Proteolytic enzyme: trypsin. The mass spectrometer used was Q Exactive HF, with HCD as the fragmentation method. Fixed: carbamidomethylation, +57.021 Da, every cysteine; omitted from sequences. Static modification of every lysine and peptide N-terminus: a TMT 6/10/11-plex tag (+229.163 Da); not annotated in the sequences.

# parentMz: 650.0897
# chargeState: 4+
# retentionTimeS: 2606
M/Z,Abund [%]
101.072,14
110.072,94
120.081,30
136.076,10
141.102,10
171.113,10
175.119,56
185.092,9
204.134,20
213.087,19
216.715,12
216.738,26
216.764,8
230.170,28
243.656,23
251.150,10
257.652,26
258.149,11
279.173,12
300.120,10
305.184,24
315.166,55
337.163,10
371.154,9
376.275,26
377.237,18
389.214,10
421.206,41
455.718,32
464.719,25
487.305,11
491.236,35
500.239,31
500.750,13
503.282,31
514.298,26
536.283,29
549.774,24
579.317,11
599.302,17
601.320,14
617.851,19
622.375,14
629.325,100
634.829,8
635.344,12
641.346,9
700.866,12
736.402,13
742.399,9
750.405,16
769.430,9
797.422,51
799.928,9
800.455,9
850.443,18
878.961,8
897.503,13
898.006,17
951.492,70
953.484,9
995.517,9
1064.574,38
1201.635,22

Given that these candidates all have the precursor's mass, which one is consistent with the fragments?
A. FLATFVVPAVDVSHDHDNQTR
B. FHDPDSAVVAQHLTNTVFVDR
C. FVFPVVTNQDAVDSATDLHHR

B, peptide FHDPDSAVVAQHLTNTVFVDR.

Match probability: 99%
Fragment ions: [(175.119, "y1"), (389.214, "y3"), (536.283, "y4"), (635.344, "y5"), (736.402, "y6"), (850.443, "y7"), (951.492, "y8"), (1064.574, "y9"), (1201.635, "y10"), (601.320, "y10^2"), (700.866, "y12^2"), (750.405, "y13^2"), (799.928, "y14^2"), (878.961, "y16^2"), (377.237, "b1"), (514.298, "b2"), (257.652, "b2^2"), (629.325, "b3"), (315.166, "b3^2"), (421.206, "b5^2"), (464.719, "b6^2"), (500.239, "b7^2"), (549.774, "b8^2"), (599.302, "b9^2"), (634.829, "b10^2"), (455.718, "b6-H2O^2"), (491.236, "b7-H2O^2"), (171.113, "AV internal"), (185.092, "DP-CO internal"), (213.087, "DP internal"), (251.150, "HL internal"), (300.120, "PDS internal"), (337.163, "AQH internal"), (371.154, "PDSA internal"), (101.072, "imm. Q"), (110.072, "imm. H"), (120.081, "imm. F"), (230.170, "intact tag")]